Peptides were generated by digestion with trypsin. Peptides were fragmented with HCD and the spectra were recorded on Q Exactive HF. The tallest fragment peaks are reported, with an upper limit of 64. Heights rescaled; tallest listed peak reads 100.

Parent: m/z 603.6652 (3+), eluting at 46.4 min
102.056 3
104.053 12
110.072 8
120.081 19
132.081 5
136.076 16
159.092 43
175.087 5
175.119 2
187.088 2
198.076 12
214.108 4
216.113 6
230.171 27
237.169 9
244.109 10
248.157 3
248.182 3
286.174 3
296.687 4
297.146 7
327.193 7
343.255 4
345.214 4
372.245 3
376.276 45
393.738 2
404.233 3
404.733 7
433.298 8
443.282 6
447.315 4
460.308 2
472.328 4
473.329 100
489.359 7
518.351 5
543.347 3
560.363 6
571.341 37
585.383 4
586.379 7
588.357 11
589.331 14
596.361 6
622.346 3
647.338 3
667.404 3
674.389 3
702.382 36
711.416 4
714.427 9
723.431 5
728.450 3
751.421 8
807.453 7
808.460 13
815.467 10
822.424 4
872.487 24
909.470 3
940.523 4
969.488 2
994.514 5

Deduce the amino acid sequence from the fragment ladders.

The precursor m/z of 603.6652 at charge 3+ translates to a neutral mass of 1807.974 Da.

y-ion series, C-terminus onward, starting at 19.018 (water plus a proton):
y1 376.276: +357.258 = K(+229.16)
y2 473.329: +97.053 = P
y3 588.357: +115.028 = D
y4 751.421: +163.064 = Y
y6 994.514: +243.093 = a gap that may be D + Q, or E + N, or G + W (this step gives no order)
Last y ion to MH+: 814.47 = a gap that this step does not resolve

b ladder, read from the N-terminal end, beginning with a proton (1.007):
b2 372.245: +371.238 = tentatively A + A, after taking off the terminal +229.16
b3 443.282: +71.037 = A
b4 571.341: +128.059 = Q
b5 702.382: +131.041 = M
b6 815.467: +113.085 = L/I
b7 872.487: +57.020 = G

From b 872.487, y 751.421 and the neutral mass: 186.08 = W

From these steps alone: [gap 371.238]AQMLGWYDPK[TMT6plex]. Each L may be isoleucine.

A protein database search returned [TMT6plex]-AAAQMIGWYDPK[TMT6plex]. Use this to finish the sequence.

[TMT6plex]-AA accounts for the 371.238 gap (calc. 371.237).
Whole peptide: calculated 1807.970 Da, measured 1807.974.

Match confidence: confident
Ions assigned:
376.276,y1
473.329,y2
237.169,y2++
588.357,y3
751.421,y4
994.514,y6
372.245,b2
443.282,b3
571.341,b4
702.382,b5
815.467,b6
872.487,b7
543.347,a4
674.389,a5
216.113,internal-GW-CO
244.109,internal-GW
104.053,Imm-M
136.076,Imm-Y
159.092,Imm-W
230.171,cleaved tag